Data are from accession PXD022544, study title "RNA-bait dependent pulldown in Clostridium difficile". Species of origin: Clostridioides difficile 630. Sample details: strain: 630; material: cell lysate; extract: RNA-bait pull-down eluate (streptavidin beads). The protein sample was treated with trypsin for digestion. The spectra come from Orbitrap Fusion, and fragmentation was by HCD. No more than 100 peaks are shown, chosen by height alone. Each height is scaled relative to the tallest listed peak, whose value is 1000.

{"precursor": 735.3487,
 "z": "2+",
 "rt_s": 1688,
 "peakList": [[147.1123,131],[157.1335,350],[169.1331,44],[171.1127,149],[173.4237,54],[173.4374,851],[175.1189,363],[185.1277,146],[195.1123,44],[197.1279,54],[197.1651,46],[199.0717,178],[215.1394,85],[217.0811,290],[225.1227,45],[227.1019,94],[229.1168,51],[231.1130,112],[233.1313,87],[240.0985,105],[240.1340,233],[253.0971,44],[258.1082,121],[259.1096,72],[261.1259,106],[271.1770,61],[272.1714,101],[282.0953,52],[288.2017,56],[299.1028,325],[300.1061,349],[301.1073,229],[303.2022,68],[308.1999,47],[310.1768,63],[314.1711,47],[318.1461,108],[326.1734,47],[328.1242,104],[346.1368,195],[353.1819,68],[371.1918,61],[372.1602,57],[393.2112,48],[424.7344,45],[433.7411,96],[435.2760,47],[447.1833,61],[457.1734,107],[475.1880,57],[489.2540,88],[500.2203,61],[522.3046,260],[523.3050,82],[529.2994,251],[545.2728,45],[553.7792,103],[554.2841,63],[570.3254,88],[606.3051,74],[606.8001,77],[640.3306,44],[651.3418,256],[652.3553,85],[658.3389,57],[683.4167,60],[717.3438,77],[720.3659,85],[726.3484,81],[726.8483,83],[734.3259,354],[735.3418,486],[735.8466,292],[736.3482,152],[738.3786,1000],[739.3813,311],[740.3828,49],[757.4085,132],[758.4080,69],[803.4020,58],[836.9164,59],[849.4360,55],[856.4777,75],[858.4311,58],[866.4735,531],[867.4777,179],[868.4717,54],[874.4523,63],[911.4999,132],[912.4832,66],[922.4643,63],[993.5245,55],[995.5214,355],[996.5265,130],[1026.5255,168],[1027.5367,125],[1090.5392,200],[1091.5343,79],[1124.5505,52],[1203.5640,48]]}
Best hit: [-17.0265]-QFSEEKSESFIR - 99%
PTMs: cyclisation to pyroglutamate on the N-terminus | Formula: C65H96N16O23 | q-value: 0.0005 | From protein: ABC-type transport system, ATP-binding protein (CD630_20680, Q188D7) | Taxon: Clostridioides difficile | Stretches of unproven order: Q1-F2
Fragment matches: y1 at 175.1189 | y2 at 288.2017 | y3 at 435.2760 | y4 at 522.3046 | y5 at 651.3418 | y6 at 738.3786 | y7 at 866.4735 | y7++ at 433.7411 | y8 at 995.5214 | y9 at 1124.5505 | y10++ at 606.3051 | b3 at 346.1368 | b4 at 475.1880 | y2-NH3 at 271.1770 | y6-H2O at 720.3659 | y7-NH3 at 849.4360 | y7-H2O++ at 424.7344 | y8-H2O++ at 489.2540 | y9-H2O++ at 553.7792 | b3-H2O at 328.1242 | b4-H2O at 457.1734 | a2 at 231.1130 | a3 at 318.1461 | precursor-H2O++ at 726.3484 | precursor-NH3++ at 726.8483 | y4 isotope at 523.3050 | y9-H2O++ isotope at 554.2841 | y6 isotope at 739.3813 | y6 2nd isotope at 740.3828 | y7 isotope at 867.4777 | y8 isotope at 996.5265